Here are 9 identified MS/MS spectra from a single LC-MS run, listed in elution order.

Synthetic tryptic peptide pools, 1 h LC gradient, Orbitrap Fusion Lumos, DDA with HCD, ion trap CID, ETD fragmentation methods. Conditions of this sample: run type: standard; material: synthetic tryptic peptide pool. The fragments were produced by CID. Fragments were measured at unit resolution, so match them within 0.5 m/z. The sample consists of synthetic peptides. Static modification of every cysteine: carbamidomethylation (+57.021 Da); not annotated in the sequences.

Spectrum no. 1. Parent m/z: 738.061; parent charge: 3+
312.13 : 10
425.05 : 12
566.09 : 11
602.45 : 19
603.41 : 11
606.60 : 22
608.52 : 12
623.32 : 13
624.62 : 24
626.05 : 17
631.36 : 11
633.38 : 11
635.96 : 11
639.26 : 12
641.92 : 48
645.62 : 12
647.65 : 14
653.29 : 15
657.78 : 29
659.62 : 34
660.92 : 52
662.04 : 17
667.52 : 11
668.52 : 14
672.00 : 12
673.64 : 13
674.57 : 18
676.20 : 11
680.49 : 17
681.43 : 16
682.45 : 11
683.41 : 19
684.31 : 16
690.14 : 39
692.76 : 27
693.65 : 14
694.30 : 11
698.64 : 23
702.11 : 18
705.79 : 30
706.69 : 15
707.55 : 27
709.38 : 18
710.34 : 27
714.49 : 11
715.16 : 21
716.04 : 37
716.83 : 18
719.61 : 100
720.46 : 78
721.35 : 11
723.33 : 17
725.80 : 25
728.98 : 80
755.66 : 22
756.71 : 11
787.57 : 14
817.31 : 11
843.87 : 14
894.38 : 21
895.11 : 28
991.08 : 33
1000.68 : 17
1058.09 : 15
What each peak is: 312.13: b3; 602.45: y9++; 639.26: b6; 698.64: b12++; 705.79: y17+++; 787.57: y12++; 817.31: y6; 843.87: y13++; 894.38: y14++; 1000.68: y16++; 1058.09: y17++
Best hit: PDVITLLEQEKEPWIVM(ox)R (confident)
Modifications: oxidation on M17; Intensity explained: 13%; Order not shown by the fragments: L7-Q9, E10-E12, P13-R18

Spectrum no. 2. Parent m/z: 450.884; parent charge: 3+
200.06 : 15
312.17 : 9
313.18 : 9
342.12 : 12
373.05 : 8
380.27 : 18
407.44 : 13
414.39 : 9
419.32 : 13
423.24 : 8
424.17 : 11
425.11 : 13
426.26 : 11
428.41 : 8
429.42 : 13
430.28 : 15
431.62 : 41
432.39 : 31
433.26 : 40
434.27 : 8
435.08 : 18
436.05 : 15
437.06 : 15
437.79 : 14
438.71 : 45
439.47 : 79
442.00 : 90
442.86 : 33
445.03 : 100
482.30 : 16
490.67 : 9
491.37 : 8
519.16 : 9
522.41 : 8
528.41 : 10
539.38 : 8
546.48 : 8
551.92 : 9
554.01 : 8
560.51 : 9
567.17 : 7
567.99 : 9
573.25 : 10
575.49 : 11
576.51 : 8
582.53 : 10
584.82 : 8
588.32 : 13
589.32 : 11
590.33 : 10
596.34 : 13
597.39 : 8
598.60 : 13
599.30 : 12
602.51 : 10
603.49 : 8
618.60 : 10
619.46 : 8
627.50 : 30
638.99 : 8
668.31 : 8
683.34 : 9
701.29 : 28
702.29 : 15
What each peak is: 312.17: y2; 342.12: y6++; 424.17: b5-H2O; 425.11: y3; 442.00: b5; 442.86: b5 iso1; 445.03: parent-H2O+++; 482.30: y4; 490.67: y9++; 539.38: b6; 596.34: y5; 627.50: y12++; 668.31: b7; 683.34: y6
Best hit: PGSEAPESNGLHR (confident)
Modifications: none; Intensity explained: 33%; Order not shown by the fragments: G2-E4, H12-R13

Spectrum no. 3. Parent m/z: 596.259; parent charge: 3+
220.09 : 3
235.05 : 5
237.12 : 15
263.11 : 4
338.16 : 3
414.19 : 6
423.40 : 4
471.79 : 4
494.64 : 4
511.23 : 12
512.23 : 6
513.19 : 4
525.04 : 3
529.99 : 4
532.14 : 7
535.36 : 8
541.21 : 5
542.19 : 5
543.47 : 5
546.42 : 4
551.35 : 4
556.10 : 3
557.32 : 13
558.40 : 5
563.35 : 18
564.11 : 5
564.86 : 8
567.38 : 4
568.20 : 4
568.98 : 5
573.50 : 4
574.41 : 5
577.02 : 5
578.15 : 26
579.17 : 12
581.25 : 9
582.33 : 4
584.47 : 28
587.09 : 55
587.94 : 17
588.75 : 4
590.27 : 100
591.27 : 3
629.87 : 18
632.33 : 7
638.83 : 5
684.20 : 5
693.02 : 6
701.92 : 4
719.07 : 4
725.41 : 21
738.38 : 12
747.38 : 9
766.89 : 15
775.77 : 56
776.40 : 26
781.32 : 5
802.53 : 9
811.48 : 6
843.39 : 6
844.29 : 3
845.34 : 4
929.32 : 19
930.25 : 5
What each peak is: 237.12: b2; 338.16: b3; 471.79: y8++; 511.23: y4; 563.35: y15+++; 581.25: b11++; 590.27: parent-H2O+++; 629.87: b12-H2O++; 632.33: y11++; 638.83: b12++; 725.41: y13++; 738.38: b14-H2O++; 747.38: b14++; 766.89: y14-H2O++; 775.77: y14++; 802.53: b15-H2O++; 811.48: b15++; 843.39: y7; 845.34: b8
Best hit: VHTGESPHVCGDCGKF (confident)
Modifications: only the fixed ones; Intensity explained: 47%; Order not shown by the fragments: G4-E5, S6-H8, C10-G11, C13-G14

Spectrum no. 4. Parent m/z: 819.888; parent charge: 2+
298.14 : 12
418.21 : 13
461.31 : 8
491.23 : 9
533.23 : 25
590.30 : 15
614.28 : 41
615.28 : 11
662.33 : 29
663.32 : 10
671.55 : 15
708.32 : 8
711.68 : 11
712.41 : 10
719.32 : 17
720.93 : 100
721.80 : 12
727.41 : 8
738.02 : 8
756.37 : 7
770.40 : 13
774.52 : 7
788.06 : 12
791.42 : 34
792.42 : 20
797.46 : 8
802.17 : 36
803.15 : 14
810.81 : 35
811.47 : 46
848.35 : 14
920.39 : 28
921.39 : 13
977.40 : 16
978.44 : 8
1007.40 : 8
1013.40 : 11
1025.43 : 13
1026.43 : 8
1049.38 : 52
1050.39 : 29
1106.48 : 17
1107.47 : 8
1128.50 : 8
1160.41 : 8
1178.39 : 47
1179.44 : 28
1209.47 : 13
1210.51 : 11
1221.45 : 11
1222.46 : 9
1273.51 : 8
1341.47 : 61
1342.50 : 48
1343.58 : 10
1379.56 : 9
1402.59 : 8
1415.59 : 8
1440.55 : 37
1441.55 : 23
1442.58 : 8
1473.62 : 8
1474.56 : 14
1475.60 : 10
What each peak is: 298.14: b3; 418.21: y4; 461.31: b4; 533.23: y5; 590.30: b5; 662.33: y6; 663.32: y6 iso1; 671.55: y11++; 719.32: b6; 720.93: y12++; 770.40: y13++; 791.42: y7; 792.42: y7 iso1; 810.81: parent-H2O++; 848.35: b7; 920.39: y8; 921.39: y8 iso1; 977.40: b8; 978.44: b8 iso1; 1049.38: y9; 1050.39: y9 iso1; 1106.48: b9; 1107.47: b9 iso1; 1160.41: y10-H2O; 1178.39: y10; 1179.44: y10 iso1; 1221.45: b10; 1222.46: b10 iso1; 1341.47: y11; 1342.50: y11 iso1; 1379.56: b12; 1440.55: y12; 1441.55: y12 iso1; 1474.56: b13-H2O; 1475.60: b13-H2O iso1
Best hit: VVVYEEEEEDGTLK (confident)
Modifications: none; Intensity explained: 69%; Order not shown by the fragments: G11-T12, L13-K14

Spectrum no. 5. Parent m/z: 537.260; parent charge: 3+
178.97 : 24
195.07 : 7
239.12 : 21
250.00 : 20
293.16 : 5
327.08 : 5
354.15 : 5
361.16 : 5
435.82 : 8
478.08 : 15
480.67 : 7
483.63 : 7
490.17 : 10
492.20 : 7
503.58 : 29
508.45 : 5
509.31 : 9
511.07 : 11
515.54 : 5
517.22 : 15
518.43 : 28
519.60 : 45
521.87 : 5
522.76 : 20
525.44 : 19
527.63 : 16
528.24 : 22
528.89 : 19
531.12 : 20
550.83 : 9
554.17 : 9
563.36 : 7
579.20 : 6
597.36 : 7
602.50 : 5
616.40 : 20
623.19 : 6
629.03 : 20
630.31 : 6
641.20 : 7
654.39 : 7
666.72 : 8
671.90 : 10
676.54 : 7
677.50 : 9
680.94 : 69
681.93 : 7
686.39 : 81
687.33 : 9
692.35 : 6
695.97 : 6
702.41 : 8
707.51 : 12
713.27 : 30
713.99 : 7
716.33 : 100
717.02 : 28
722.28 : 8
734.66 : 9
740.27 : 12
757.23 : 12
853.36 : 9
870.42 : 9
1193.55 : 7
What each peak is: 178.97: y1; 239.12: b2; 250.00: y2; 354.15: b3; 435.82: y7++; 478.08: b13+++; 492.20: y4; 503.58: y13+++; 528.89: y9++; 550.83: b10-H2O++; 554.17: b5; 616.40: b11++; 623.19: b6-H2O; 629.03: y11++; 641.20: b6; 671.90: b12-H2O++; 677.50: y12-H2O++; 680.94: b12++; 686.39: y12++; 707.51: b13-H2O++; 716.33: b13++; 722.28: b7-H2O; 740.27: b7; 757.23: y6; 853.36: b8; 870.42: y7
Best hit: THDAESVLKHLEAC (confident)
Modifications: only the fixed ones; Intensity explained: 56%; Order not shown by the fragments: A4-E5, K9-H10

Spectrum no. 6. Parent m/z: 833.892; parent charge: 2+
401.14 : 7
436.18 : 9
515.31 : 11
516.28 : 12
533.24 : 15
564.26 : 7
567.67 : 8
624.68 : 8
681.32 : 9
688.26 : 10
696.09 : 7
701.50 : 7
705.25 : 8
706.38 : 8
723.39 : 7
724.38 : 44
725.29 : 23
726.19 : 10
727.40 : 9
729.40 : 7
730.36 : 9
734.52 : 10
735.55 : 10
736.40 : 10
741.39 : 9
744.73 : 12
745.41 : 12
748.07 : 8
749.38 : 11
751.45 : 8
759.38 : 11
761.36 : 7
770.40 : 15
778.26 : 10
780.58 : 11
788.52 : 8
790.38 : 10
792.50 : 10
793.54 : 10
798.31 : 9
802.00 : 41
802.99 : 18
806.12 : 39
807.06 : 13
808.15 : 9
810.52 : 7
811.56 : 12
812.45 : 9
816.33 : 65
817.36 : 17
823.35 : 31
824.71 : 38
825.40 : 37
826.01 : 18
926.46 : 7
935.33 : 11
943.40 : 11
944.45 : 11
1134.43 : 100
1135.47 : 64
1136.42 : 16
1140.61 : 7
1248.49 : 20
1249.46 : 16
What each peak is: 401.14: b4-H2O; 436.18: y3; 515.31: b5-H2O; 516.28: b5-NH3; 533.24: b5; 564.26: y4; 567.67: y9++; 624.68: y10++; 681.32: y11++; 724.38: y5; 725.29: y5 iso1; 745.41: b7; 798.31: y13++; 823.35: y6; 824.71: parent-H2O++; 926.46: b9-NH3; 943.40: b9; 1134.43: y9; 1135.47: y9 iso1; 1248.49: y10; 1249.46: y10 iso1
Best hit: AFSLNPDVVCQRTC (confident)
Modifications: only the fixed ones; Intensity explained: 44%; Order not shown by the fragments: F2-S3, P6-D7, R12-C14

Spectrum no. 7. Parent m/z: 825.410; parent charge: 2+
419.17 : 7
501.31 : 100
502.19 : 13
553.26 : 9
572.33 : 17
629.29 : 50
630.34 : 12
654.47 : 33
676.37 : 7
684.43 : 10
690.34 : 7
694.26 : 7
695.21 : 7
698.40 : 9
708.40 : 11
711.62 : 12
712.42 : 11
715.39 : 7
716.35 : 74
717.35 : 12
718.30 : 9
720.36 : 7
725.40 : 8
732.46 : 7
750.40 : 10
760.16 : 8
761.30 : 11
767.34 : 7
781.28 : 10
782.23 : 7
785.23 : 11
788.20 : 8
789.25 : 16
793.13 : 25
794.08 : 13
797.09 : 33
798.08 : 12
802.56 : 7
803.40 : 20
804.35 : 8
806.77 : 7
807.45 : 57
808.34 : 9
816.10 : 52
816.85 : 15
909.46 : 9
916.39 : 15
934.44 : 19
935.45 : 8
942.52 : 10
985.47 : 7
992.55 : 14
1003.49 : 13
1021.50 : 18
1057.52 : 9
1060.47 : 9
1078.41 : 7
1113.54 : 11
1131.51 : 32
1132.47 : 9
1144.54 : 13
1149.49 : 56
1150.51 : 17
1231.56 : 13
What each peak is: 419.17: b4; 501.31: y5; 502.19: y5 iso1; 572.33: y6; 629.29: y7; 630.34: y7 iso1; 690.34: b7-H2O; 708.40: b7; 716.35: y8; 717.35: y8 iso1; 803.40: b8-H2O; 804.35: b8-H2O iso1; 816.10: parent-H2O++; 916.39: b9-H2O; 934.44: b9; 935.45: b9 iso1; 942.52: y10; 1003.49: b10-H2O; 1021.50: b10; 1057.52: y11; 1060.47: b11-H2O; 1078.41: b11; 1131.51: b12-H2O; 1132.47: b12-H2O iso1; 1144.54: y12; 1149.49: b12; 1150.51: b12 iso1; 1231.56: y13
Best hit: SMSLSSDILSGAPTAGR (confident)
Modifications: none; Intensity explained: 58%; Order not shown by the fragments: S1-L4, P13-R17

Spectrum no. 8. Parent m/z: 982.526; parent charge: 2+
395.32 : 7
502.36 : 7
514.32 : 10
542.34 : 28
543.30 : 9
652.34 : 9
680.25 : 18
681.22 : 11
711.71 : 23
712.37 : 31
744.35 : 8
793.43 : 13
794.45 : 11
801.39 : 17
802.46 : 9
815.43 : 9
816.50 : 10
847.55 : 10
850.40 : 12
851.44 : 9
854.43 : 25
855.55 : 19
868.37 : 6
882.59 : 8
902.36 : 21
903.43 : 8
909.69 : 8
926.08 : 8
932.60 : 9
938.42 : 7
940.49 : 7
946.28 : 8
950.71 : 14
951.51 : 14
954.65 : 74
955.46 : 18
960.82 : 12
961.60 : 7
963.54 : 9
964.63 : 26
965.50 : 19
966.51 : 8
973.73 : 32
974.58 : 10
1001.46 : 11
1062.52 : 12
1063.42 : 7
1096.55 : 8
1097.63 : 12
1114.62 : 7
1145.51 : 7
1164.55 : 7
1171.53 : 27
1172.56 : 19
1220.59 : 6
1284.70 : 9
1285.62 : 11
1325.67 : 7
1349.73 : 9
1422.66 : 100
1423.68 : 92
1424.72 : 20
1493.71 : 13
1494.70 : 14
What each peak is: 514.32: a5; 542.34: b5; 543.30: b5 iso1; 680.25: y5; 681.22: y5 iso1; 793.43: y6; 850.40: y7; 951.51: b9; 973.73: parent-H2O++; 1096.55: b10-H2O; 1114.62: b10; 1171.53: b11; 1172.56: b11 iso1; 1284.70: b12; 1325.67: y11; 1422.66: y12; 1423.68: y12 iso1; 1493.71: y13; 1494.70: y13 iso1
Best hit: FPLLAPPTNYGLYEQLK (probable)
Modifications: none; Intensity explained: 43%; Order not shown by the fragments: F1-L4, P7-N9, Y13-K17

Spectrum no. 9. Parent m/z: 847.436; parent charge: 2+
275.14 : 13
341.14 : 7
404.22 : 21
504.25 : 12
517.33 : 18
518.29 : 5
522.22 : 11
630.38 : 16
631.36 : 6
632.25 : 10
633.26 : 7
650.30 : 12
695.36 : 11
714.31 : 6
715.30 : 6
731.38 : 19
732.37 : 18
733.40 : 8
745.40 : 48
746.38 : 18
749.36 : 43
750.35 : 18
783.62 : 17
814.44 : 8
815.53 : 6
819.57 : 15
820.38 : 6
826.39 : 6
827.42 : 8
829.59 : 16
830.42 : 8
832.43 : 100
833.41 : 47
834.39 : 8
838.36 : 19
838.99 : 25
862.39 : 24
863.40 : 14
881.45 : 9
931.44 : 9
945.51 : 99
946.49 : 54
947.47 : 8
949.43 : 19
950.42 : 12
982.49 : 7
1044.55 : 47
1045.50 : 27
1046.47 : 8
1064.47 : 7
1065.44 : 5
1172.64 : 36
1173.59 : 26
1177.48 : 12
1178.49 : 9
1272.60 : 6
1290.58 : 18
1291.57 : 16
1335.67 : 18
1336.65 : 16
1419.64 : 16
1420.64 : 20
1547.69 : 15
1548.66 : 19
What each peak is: 404.22: y3; 517.33: y4; 518.29: y4 iso1; 630.38: y5 or b5; 745.40: y6; 746.38: y6 iso1; 783.62: y13++; 814.44: y7-H2O; 815.53: y7-H2O iso1; 832.43: y7; 833.41: y7 iso1; 838.36: parent-H2O++; 862.39: b7; 863.40: b7 iso1; 931.44: b8-H2O; 949.43: b8; 950.42: b8 iso1; 1177.48: b10; 1178.49: b10 iso1; 1272.60: b11-H2O; 1290.58: b11; 1291.57: b11 iso1; 1547.69: b13
Best hit: QIMTRMTSDLIQEK (probable)
Modifications: none; Intensity explained: 40%; Order not shown by the fragments: I2-T7, D9-L10, Q12-E13